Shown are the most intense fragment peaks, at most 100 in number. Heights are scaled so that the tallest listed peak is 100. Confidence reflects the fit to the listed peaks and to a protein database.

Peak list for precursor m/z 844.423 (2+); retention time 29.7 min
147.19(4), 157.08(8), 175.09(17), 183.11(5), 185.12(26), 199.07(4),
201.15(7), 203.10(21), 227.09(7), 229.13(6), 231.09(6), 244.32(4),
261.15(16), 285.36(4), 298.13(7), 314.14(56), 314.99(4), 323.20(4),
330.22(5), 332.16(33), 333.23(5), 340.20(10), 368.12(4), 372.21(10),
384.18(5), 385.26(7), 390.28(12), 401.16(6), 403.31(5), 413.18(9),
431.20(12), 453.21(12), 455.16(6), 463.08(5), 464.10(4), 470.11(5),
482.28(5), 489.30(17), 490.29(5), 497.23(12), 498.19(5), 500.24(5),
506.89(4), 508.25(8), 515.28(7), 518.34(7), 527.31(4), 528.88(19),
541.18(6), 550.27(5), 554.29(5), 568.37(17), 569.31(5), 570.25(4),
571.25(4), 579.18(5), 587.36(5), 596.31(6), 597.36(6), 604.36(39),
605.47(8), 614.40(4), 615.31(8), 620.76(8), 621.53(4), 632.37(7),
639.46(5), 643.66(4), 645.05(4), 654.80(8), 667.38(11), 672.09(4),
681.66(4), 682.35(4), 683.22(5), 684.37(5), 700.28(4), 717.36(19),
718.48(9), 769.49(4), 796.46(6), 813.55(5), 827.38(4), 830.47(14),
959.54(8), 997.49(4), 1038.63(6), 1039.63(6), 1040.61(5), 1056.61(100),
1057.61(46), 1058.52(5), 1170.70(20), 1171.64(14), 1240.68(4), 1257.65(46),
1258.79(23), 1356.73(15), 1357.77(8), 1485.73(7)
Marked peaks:
147.19,y1
261.15,y2
390.28,y3
489.30,y4
604.36,y5
717.36,y6
830.47,y7
959.54,y8
1056.61,y9
528.88,y9++
1170.70,y10
1257.65,y11
1356.73,y12
1485.73,y13
203.10,b2
332.16,b3
431.20,b4
518.34,b5
632.37,b6
372.21,y3-H2O
587.36,y5-NH3
700.28,y6-NH3
813.55,y7-NH3
1038.63,y9-H2O
1240.68,y11-NH3
185.12,b2-H2O
314.14,b3-H2O
413.18,b4-H2O
500.24,b5-H2O
614.40,b6-H2O
615.31,b6-NH3
175.09,a2
403.31,a4
605.47,y5 13C
718.48,y6 13C
1057.61,y9 13C
1171.64,y10 13C
1258.79,y11 13C
1357.77,y12 13C
Leading candidate: TTEVSNPELIDVENK
Confidence: 99%
Lower-ranked matches: none close
Theoretical neutral mass: 1686.8312 Da
From protein: ParB-like partition protein (Ccel_0008, B8I3R9)
Position in protein: 227-241
Measured neutral mass: 1686.831 Da

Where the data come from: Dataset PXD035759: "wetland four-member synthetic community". Recorded for this sample: organism: Ruminiclostridium cellulolyticum + Desulfovibrio vulgaris + Methanospirillum hungatei + Methanosaeta concilii; strain: H10 + Hildenborough + JF-1 + GP6; material: cells (quad-culture cell pellet); medium: modified VM medium with 10 g/L cellulose. The sample was digested using trypsin. Instrument: LTQ Orbitrap Elite, HCD. Expect fragment mass errors of up to 0.5 m/z.